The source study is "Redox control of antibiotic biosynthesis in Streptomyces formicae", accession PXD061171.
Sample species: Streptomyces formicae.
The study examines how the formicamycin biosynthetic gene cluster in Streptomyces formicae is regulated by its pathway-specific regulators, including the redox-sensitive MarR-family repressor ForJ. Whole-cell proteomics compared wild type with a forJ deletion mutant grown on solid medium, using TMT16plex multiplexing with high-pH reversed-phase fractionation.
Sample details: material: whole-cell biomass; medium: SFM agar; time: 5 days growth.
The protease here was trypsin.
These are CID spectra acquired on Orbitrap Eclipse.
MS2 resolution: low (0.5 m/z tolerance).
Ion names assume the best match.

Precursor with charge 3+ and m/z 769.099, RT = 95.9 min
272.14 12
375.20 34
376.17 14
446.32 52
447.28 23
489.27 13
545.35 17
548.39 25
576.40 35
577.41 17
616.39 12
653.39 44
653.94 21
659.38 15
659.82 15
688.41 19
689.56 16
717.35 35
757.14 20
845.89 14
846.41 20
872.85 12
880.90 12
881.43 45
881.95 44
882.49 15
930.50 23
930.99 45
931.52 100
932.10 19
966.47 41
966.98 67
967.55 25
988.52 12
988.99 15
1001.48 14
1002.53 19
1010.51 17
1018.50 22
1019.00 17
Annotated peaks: y3 375.20, y4 446.32, y5 545.35, a3 548.39, b3 576.40, b3 isotope 577.41, y6 616.39, b11++ 688.41, b15++ 881.43, y9 930.50, b16++ 930.99, b17++ 966.47, y10 1001.48
Call: [+304.2071]-TAVPFGVSQLAQDAAVASLR, 0.90
Theoretical neutral mass: 2304.2762 Da
Matched intensity: 37%
Observed mass: 2304.275 Da